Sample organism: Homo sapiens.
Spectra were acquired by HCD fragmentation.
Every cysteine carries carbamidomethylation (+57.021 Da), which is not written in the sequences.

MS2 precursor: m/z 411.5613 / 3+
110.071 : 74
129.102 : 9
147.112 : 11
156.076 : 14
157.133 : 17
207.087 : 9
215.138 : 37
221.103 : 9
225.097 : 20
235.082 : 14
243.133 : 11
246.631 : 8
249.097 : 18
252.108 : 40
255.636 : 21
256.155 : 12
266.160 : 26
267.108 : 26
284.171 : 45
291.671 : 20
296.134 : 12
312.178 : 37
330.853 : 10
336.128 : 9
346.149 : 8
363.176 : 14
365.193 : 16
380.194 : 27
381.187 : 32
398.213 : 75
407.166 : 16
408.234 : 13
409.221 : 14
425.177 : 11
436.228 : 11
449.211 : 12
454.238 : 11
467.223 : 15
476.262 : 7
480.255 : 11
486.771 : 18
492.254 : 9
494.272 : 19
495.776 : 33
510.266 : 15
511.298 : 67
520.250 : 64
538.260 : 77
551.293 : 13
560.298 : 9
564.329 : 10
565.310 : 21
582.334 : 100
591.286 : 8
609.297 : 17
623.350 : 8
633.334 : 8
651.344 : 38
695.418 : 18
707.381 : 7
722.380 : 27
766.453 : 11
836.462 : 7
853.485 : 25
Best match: LEHSALAINHK 99%
PTMs: none
Chemical formula: C54H89N17O16
Monoisotopic mass: 1231.6673 Da
Backbone bonds with an ion: 10 of 10
Assigned peaks:
110.071 → imm(H)
129.102 → y1-H2O
147.112 → y1
207.087 → internal-HS-H2O
215.138 → a2
225.097 → internal-HS
243.133 → b2
249.097 → internal-EH-H2O
252.108 → internal-NH
256.155 → y4^2
266.160 → y2-H2O
267.108 → internal-EH
284.171 → y2
291.671 → y5^2
296.134 → internal-HSA
330.853 → y9^3
365.193 → internal-INH
380.194 → b3
381.187 → y3-NH3
398.213 → y3
409.221 → internal-HSAL
425.177 → internal-EHSA
436.228 → internal-AINH
449.211 → b4-H2O
467.223 → b4
486.771 → y9-H2O^2
494.272 → y4-NH3
495.776 → y9^2
510.266 → a5
511.298 → y4
520.250 → b5-H2O
538.260 → b5
551.293 → y10-H2O^2
560.298 → y10^2
565.310 → y5-NH3
582.334 → y5
623.350 → a6
633.334 → b6-H2O
651.344 → b6
695.418 → y6
722.380 → b7
766.453 → y7
836.462 → y8-NH3
853.485 → y8